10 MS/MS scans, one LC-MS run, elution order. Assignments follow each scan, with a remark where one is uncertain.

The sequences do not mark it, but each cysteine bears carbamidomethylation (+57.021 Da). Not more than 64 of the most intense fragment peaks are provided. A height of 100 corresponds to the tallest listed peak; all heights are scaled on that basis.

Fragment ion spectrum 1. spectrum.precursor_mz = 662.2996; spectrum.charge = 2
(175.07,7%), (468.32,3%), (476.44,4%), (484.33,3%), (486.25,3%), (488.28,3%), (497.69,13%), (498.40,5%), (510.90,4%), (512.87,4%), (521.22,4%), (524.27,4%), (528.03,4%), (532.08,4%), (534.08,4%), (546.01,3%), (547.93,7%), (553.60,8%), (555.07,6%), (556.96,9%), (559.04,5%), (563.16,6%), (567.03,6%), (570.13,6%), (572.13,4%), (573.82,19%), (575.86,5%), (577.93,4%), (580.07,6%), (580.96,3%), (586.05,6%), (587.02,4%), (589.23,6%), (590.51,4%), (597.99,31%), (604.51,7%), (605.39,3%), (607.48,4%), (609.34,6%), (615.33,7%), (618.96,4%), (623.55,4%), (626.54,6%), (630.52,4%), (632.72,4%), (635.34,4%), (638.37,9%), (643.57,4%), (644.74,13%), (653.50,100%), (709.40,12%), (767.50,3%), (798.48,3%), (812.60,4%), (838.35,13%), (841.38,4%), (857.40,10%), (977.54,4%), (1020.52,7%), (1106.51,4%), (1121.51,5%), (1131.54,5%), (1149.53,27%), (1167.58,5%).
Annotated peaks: y1 = 175.07, y5 = 638.37, y6 = 709.40, y7 = 838.35, y8++ = 497.69, y10++ = 597.99, b4 = 486.25, b5 = 615.33, b8 = 857.40, b9 = 1020.52, b10 = 1149.53, y8-NH3 = 977.54, y9-NH3 = 1106.51, y9-H2O++ = 553.60, b4-H2O = 468.32, b10-H2O = 1131.54, a10 = 1121.51, precursor-H2O++ = 653.50
Suggested sequence: EAEREAGNYER
Estimated confidence: confident, 99%
Modifications: none; Cleavages seen: 8 of 10; Measured neutral mass: 1322.585 Da

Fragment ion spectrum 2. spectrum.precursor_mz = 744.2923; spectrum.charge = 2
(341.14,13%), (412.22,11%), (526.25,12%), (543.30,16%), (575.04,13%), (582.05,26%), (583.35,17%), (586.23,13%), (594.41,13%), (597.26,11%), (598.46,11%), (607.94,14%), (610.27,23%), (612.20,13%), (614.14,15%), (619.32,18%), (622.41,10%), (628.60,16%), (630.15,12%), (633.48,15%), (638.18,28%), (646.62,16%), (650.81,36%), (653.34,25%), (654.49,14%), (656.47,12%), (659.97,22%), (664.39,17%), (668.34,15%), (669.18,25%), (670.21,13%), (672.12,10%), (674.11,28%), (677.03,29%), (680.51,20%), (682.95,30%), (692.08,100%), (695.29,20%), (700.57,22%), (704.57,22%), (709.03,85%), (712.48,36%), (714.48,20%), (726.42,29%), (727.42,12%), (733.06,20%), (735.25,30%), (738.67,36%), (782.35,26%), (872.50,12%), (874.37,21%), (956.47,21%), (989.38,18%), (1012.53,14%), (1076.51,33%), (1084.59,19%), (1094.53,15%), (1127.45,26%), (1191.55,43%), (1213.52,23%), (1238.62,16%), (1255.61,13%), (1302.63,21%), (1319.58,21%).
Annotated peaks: y7 = 874.37, y8 = 989.38, y9 = 1076.51, y10 = 1191.55, y11 = 1319.58, y12++ = 709.03, b4 = 412.22, b6 = 614.14, b6-NH3 = 597.26, b7-NH3 = 726.42, precursor-H2O++ = 735.25, b7-NH3 isotope = 727.42
Suggested sequence: APQDSDEAGM[Oxidation]CYK
Estimated confidence: fairly confident, 95%
Modifications: oxidation on M10; Cleavages seen: 6 of 12; Measured neutral mass: 1486.570 Da

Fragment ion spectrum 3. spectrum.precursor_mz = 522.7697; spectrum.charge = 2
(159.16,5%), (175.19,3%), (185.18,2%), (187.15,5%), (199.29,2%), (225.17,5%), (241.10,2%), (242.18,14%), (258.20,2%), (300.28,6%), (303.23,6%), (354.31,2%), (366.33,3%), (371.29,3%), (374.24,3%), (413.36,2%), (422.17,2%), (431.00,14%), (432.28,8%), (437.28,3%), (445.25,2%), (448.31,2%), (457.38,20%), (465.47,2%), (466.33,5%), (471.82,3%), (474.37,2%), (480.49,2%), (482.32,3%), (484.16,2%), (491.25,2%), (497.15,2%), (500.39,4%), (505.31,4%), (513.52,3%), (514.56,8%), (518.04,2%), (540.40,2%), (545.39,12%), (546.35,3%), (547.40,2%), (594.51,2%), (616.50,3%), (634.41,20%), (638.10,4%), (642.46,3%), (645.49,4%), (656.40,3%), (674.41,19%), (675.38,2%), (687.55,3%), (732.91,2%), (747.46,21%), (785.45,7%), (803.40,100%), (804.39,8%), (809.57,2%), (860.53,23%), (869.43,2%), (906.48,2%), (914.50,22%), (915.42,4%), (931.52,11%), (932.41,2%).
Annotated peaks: y1 = 175.19, y2 = 303.23, y4 = 545.39, y5 = 674.41, y6 = 803.40, y7 = 931.52, y7++ = 466.33, b2 = 242.18, b3 = 371.29, b4 = 500.39, y5-H2O = 656.40, y6-H2O = 785.45, y7-NH3 = 914.50, y7-H2O++ = 457.38, b2-NH3 = 225.17, b4-H2O = 482.32, y4 isotope = 546.35, y5 isotope = 675.38, y6 isotope = 804.39, y7-NH3 isotope = 915.42, y7 isotope = 932.41
Suggested sequence: IQEEELQR
Estimated confidence: fairly confident, 90%
Modifications: none; Cleavages seen: 6 of 7; Measured neutral mass: 1043.525 Da

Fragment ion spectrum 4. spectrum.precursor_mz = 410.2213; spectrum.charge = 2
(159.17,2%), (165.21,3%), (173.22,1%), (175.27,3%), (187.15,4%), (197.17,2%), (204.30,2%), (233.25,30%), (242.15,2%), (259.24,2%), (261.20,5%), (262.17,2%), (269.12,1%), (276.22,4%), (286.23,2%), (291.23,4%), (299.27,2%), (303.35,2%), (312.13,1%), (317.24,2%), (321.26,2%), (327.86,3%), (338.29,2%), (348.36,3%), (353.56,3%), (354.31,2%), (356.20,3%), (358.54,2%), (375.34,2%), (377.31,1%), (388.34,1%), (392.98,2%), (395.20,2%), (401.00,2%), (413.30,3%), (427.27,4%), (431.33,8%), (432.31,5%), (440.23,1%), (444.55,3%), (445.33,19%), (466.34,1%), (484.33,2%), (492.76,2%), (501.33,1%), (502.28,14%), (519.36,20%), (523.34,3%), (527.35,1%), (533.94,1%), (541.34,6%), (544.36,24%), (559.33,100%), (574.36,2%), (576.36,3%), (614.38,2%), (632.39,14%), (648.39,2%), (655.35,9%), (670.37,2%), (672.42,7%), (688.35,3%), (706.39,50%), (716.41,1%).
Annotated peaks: y2 = 204.30, y3 = 291.23, y4 = 348.36, y5 = 445.33, y6 = 502.28, y7 = 559.33, y8 = 706.39, b2 = 261.20, b4 = 375.34, y2-NH3 = 187.15, y5-H2O = 427.27, y6-H2O = 484.33, y7-H2O = 541.34, y8-H2O = 688.35, b8-H2O = 655.35, a2 = 233.25
Suggested sequence: LFGGPGSGK
Estimated confidence: confident, 98%
Modifications: none; Cleavages seen: 7 of 8; Measured neutral mass: 818.428 Da

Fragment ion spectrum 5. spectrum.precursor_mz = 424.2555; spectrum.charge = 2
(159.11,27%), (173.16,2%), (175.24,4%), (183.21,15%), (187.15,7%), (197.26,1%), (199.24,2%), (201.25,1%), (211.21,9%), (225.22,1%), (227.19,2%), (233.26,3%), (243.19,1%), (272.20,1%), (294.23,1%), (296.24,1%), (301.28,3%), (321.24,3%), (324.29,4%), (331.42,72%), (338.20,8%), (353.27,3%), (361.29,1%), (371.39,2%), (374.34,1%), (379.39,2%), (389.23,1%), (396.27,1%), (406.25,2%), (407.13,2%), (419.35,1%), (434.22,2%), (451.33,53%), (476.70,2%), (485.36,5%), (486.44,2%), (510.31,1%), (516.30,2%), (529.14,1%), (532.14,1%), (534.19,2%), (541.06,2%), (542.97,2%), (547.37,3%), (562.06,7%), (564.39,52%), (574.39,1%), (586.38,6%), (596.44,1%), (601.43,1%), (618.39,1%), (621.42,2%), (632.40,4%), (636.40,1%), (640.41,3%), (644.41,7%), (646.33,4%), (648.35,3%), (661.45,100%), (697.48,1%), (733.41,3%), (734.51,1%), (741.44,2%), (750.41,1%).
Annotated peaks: y1 = 175.24, y2 = 338.20, y3 = 451.33, y4 = 564.39, y5 = 661.45, y5++ = 331.42, b2 = 187.15, y2-NH3 = 321.24, y4-NH3 = 547.37, y5-NH3 = 644.41, b4-H2O = 379.39, a2 = 159.11
Suggested sequence: SVPLIYR
Estimated confidence: fairly confident, 90%
Modifications: none; Cleavages seen: 5 of 6; Measured neutral mass: 846.496 Da

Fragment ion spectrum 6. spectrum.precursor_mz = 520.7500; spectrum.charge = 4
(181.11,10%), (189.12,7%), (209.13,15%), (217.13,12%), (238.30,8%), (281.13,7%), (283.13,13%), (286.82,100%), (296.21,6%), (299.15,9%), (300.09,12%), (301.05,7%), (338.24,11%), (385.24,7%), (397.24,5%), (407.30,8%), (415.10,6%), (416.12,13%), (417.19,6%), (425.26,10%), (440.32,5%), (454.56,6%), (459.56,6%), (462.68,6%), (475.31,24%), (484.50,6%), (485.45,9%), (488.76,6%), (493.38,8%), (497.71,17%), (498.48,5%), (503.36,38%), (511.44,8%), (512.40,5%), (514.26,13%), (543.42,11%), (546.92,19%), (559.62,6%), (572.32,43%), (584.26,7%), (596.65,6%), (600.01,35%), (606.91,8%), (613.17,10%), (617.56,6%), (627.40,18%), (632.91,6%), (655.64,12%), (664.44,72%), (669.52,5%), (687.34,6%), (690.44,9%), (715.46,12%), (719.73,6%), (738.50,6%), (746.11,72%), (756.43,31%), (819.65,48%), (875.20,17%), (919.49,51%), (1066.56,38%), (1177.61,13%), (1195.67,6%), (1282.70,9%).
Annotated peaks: y2 = 338.24, y3 = 475.31, y3++ = 238.30, y4 = 572.32, y4++ = 286.82, y5 = 687.34, y8++ = 543.42, y9++ = 600.01, y10++ = 664.44, y11++ = 746.11, y12++ = 819.65, y12+++ = 546.92, y10-H2O++ = 655.64, y13-H2O++ = 875.20, b2-H2O = 209.13, b3-H2O = 296.21, b4-H2O = 425.26
Suggested sequence: EPSEFYELERLDPHYR
Estimated confidence: confident, 98%
Modifications: none; Cleavages seen: 9 of 15; Measured neutral mass: 2078.971 Da

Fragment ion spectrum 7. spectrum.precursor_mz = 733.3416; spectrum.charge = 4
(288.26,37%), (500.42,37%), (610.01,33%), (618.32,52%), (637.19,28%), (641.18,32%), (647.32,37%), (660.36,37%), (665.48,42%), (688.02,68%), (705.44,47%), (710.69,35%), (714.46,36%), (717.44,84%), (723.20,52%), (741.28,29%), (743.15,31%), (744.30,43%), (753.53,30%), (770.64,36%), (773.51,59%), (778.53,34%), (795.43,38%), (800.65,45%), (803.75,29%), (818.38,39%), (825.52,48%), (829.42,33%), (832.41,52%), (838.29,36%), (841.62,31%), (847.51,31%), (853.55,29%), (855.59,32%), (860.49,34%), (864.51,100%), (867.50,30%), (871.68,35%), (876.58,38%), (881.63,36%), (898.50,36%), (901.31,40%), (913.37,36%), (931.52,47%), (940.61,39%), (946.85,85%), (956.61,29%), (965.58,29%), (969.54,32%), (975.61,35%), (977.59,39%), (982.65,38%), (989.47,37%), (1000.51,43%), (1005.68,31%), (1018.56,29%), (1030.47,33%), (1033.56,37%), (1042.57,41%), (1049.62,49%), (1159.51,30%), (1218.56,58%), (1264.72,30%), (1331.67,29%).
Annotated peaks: nothing assigned
Suggested sequence: none found
Measured neutral mass: 2929.337 Da

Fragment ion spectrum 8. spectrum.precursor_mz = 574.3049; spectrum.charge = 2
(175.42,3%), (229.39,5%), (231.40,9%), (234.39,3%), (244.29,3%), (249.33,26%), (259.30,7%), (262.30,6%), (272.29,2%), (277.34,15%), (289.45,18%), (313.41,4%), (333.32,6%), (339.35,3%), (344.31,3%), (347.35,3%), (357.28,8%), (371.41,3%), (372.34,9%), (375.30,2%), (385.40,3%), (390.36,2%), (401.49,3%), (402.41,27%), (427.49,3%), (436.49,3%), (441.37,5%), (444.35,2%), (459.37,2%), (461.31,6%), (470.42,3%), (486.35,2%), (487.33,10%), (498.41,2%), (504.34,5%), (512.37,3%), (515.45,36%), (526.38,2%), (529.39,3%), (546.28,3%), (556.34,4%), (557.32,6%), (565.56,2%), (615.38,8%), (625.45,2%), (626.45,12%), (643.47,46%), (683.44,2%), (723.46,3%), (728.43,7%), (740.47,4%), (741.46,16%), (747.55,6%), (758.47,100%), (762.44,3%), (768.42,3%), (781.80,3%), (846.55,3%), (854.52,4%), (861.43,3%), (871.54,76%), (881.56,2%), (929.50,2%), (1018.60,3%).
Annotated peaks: nothing assigned
Suggested sequence: not identified
Measured neutral mass: 1146.595 Da

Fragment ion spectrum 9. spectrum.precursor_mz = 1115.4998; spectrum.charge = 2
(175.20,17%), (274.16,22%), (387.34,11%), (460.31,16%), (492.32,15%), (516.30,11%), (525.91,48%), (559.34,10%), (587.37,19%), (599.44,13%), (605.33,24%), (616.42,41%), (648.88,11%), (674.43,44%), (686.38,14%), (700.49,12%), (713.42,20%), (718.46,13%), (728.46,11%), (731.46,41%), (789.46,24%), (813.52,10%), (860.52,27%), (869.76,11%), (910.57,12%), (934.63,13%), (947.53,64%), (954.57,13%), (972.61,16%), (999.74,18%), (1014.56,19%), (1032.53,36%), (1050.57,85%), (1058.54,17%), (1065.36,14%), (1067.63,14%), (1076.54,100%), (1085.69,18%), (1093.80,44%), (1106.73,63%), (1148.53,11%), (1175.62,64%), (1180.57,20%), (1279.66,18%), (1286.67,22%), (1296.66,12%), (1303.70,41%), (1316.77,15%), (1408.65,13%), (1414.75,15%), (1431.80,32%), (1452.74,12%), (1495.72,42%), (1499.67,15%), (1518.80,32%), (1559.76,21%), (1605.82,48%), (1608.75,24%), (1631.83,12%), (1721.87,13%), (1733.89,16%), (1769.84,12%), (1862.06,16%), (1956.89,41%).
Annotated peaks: y1 = 175.20, y2 = 274.16, y4 = 460.31, y5 = 616.42, y6 = 731.46, y9 = 1050.57, y9++ = 525.91, y11 = 1296.66, y11++ = 648.88, y14++ = 813.52, y17++ = 999.74, b4 = 492.32, b5 = 605.33, b6 = 718.46, b8 = 934.63, b10 = 1180.57, b13 = 1499.67, b17 = 1956.89, y5-NH3 = 599.44, y10-NH3 = 1148.53, y11-NH3 = 1279.66, y12-NH3 = 1408.65, y14-NH3 = 1608.75, y15-NH3 = 1721.87, b5-H2O = 587.37, b6-H2O = 700.49, y6-H2O or y12++ = 713.42, y18++ or b9 = 1065.36, precursor-H2O++ = 1106.73
Suggested sequence: TMMQLLSEMDGFDDRGEVR
Estimated confidence: confident, 99%
Modifications: none; Cleavages seen: 11 of 18; Measured neutral mass: 2228.985 Da

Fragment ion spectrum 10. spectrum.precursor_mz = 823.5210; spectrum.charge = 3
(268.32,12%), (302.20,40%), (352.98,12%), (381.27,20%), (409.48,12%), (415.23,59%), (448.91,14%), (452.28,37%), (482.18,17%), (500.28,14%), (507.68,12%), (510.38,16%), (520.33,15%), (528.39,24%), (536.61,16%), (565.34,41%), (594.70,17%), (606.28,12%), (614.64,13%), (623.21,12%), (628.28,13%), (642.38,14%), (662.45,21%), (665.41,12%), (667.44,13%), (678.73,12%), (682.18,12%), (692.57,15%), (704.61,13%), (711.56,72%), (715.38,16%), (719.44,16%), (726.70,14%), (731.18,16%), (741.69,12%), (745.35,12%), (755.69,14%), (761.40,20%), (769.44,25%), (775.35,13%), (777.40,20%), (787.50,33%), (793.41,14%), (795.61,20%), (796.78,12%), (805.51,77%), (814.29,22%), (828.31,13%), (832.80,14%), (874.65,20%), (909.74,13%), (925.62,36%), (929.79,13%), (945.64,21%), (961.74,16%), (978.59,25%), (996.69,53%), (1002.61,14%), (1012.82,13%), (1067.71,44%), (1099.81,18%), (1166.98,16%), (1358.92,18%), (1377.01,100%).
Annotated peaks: y7 = 711.56, y9 = 925.62, y10 = 996.69, y11 = 1067.71, y14 = 1377.01, b3 = 302.20, b4 = 415.23, b5 = 528.39, b8 = 795.61, y14-H2O = 1358.92, b5-H2O = 510.38, b14-H2O++ = 692.57, b17-H2O++ = 814.29, b8 isotope = 796.78
Suggested sequence: SDVLLPVAIALPLVAATLPIALGLK
Estimated confidence: confident, 99%
Modifications: none; Cleavages seen: 9 of 24; Measured neutral mass: 2467.541 Da

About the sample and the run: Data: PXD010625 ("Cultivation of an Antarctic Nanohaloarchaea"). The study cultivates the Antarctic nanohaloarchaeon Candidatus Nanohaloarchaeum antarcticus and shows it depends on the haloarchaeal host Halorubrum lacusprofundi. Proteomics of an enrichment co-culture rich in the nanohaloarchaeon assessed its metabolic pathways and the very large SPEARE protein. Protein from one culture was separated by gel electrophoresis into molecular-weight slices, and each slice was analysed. Recorded for this sample: run type: fraction series; organism: Candidatus Nanohaloarchaeum antarcticus with Halorubrum lacusprofundi (enrichment co-culture); material: cells (whole cell protein extract); extract: SDS-PAGE gel slice, in-gel trypsin digest; fraction: gel slice 52-95 kDa. The digesting enzyme was trypsin. Data acquired on Orbitrap Fusion Lumos. Fragment tolerance: 0.5 m/z.